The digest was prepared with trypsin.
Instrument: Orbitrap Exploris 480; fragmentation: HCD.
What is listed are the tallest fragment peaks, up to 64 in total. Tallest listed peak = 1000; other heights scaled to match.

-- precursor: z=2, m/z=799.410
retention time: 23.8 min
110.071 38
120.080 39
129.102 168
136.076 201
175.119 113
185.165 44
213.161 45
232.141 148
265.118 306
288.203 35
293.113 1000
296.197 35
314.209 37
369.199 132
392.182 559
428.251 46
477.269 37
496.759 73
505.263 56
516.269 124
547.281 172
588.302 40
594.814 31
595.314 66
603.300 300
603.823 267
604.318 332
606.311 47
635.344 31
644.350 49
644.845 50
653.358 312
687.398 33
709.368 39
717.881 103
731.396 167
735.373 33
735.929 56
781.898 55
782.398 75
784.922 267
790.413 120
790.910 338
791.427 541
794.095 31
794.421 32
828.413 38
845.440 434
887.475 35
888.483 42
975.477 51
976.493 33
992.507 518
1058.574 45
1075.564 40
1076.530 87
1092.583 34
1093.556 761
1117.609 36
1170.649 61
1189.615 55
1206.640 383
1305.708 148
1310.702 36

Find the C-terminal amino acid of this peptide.
Arginine (R)

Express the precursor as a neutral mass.
It is 1596.805 Da, since (m/z − 1.00728) × 2 gives that value.

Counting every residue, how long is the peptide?
Its length is 13 residues.

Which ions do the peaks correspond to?
* 110.071 = immonium H
* 120.080 = immonium F
* 136.076 = immonium Y
* 175.119 = y1
* 185.165 = int(VL-CO)
* 213.161 = int(VL)
* 232.141 = y2
* 265.118 = a2
* 293.113 = b2
* 296.197 = int(VLT-H2O)
* 314.209 = int(VLT)
* 369.199 = y3
* 392.182 = b3
* 477.269 = a4
* 496.759 = y8++
* 505.263 = b4
* 516.269 = y4
* 547.281 = y9++
* 588.302 = b5-H2O
* 594.814 = y10-H2O++
* 595.314 = y10-NH3++
* 603.300 = y5
* 603.823 = y10++
* 606.311 = b5
* 644.350 = y11-H2O++
* 644.845 = y11-NH3++
* 653.358 = y11++
* 709.368 = y12-NH3++
* 717.881 = y12++
* 731.396 = y6
* 735.373 = b6-H2O
* 790.413 = precursor-H2O++
* 828.413 = y7-NH3
* 845.440 = y7
* 975.477 = y8-NH3
* 992.507 = y8
* 1076.530 = y9-NH3
* 1093.556 = y9
* 1189.615 = y10-NH3
* 1206.640 = y10
* 1305.708 = y11

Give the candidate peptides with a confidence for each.
1. YEVLTFNKSFHGR, 0.99

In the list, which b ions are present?
b2, b3, b4 and b5.